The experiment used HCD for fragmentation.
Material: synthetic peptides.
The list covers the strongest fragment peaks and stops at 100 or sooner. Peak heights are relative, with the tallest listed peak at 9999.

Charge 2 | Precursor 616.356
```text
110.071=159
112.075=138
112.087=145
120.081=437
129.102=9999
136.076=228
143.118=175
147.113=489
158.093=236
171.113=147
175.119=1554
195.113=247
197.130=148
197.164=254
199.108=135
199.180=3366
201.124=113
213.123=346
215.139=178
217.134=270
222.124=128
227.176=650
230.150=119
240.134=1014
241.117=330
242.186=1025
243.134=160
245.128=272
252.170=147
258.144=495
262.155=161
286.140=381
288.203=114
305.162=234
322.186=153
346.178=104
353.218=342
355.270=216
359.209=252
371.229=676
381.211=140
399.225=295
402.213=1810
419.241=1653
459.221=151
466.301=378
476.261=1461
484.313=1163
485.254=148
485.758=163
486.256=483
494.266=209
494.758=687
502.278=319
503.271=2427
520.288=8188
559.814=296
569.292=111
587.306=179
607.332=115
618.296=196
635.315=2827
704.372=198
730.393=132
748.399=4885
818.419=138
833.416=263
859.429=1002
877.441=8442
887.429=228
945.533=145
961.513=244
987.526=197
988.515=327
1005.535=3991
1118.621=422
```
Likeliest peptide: LLKELDTPFR (near certain)
Modified residues: none | Share of listed intensity explained: 74% | Cleavages seen: 9 of 9 | Measured neutral mass: 1230.697 Da | Order not shown by the fragments: none
Assigned peaks: 112.087 imm R-NH3, 120.081 imm F, 158.093 y1-NH3, 171.113 internal TP-CO, 175.119 y1, 199.108 internal TP, 199.180 a2, 215.139 internal EL-CO, 217.134 internal PF-CO, 227.176 b2, 230.150 internal KE-CO, 240.134 internal KE-H2O, 242.186 internal LK, 243.134 internal EL, 245.128 internal PF, 258.144 internal KE, 305.162 y2-NH3, 322.186 y2, 346.178 internal TPF, 353.218 internal LKE-H2O, 355.270 b3, 371.229 internal LKE, 402.213 y3-NH3, 419.241 y3, 466.301 b4-H2O, 484.313 b4, 486.256 internal KELD, 494.266 y8-H2O 2+, 494.758 y8-NH3 2+, 502.278 y4-H2O, 503.271 y8 2+, 520.288 y4, 559.814 y9 2+, 635.315 y5, 730.393 y6-H2O, 748.399 y6, 859.429 y7-H2O, 877.441 y7, 987.526 y8-H2O, 988.515 y8-NH3, 1005.535 y8, 1118.621 y9